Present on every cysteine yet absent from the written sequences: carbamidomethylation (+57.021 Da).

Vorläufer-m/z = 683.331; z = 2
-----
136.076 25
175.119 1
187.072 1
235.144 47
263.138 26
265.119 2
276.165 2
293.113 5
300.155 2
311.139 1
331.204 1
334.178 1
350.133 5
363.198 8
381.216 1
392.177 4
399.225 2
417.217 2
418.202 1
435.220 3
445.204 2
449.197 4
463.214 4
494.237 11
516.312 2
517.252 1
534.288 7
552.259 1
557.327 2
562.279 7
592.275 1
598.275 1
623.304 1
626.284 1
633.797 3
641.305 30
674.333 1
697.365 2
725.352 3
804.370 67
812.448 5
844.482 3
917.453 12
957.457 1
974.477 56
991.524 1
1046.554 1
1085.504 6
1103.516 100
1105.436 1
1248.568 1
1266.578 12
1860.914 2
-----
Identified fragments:
imm. Y 136.076
y1 175.119
internal EG 187.072
a2 235.144
b2 263.138
internal YE-28 265.119
y2 276.165
internal YE 293.113
internal EGL 300.155
internal YF 311.139
internal GLY 334.178
internal YEG 350.133
y3 363.198
b3 392.177
b4 449.197
internal YEGL 463.214
y4 494.237
a5 534.288
y9^2 552.259
b5 562.279
y5-18 623.304
y10^2 633.797
y5 641.305
b6 725.352
y6 804.370
y7 917.453
y8-17 957.457
y8 974.477
y9-18 1085.504
y9 1103.516
y10-18 1248.568
y10 1266.578
Candidate sequences:
1) VYEGLYFMSTR	99%
Monoisotopic mass: 1364.6435 Da | Intensity explained: 93% | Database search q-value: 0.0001 | Neutral mass: 1364.647 Da | Order taken from the database: none
Likely co-fragmented peptide: VSSCGLFHIAYPSAPEALK [z=3] - y5 557.327, y8 812.448, y10 1046.554, y17 1860.914

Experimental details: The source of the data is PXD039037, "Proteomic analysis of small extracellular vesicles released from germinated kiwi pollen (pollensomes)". Organism: Actinidia chinensis. The sample: material: extracellular vesicles from pollen; treatment: germinated pollen; medium: germination medium (10% sucrose, boric acid, calcium nitrate). The sample was digested using trypsin. Which instrument? TripleTOF 6600.